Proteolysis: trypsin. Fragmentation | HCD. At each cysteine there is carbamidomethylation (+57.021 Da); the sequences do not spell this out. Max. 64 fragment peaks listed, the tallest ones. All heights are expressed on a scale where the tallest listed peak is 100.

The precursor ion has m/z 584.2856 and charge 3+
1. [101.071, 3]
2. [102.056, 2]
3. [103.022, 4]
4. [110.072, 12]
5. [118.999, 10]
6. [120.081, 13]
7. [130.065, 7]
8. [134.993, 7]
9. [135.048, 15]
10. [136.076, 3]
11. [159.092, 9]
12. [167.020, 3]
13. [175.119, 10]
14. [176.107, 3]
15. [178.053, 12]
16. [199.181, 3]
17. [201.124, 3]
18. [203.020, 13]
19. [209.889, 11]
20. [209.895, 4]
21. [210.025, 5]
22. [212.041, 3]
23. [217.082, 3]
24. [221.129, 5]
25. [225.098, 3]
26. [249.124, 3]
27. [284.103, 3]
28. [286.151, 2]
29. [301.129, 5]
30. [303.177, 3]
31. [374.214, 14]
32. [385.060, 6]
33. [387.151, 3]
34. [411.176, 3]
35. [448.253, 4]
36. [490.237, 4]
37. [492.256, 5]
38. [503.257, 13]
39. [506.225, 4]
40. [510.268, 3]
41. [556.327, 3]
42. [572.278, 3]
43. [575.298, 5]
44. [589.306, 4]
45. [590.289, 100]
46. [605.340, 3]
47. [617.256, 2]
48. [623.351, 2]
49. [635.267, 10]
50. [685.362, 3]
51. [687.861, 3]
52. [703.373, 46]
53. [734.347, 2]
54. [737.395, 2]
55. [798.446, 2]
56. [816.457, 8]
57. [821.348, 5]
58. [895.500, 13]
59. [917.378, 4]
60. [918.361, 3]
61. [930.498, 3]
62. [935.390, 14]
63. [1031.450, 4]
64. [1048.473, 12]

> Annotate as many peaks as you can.
175.119 y1, 303.177 y2, 374.214 y3, 503.257 y4, 590.289 y5, 703.373 y6, 816.457 y7, 930.498 y8, 249.124 b2, 506.225 b4, 635.267 b5, 821.348 b6, 935.390 b7, 1048.473 b8, 286.151 y2-NH3, 572.278 y5-H2O, 685.362 y6-H2O, 798.446 y7-H2O, 617.256 b5-H2O, 917.378 b7-H2O, 918.361 b7-NH3, 1031.450 b8-NH3, 221.129 a2, 201.124 internal LS, 217.082 internal SE, 301.129 internal WN, 387.151 internal QEE, 101.071 Imm-Q, 102.056 Imm-E, 120.081 Imm-F, 159.092 Imm-W

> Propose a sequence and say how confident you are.
FTQEEWNLLSEAQR, 0.99

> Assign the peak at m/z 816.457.
m/z 816.457 is labelled y7, which refers to the last 7 residues (LLSEAQR), charge 1+.

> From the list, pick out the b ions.
b2, b4, b5, b6, b7 and b8.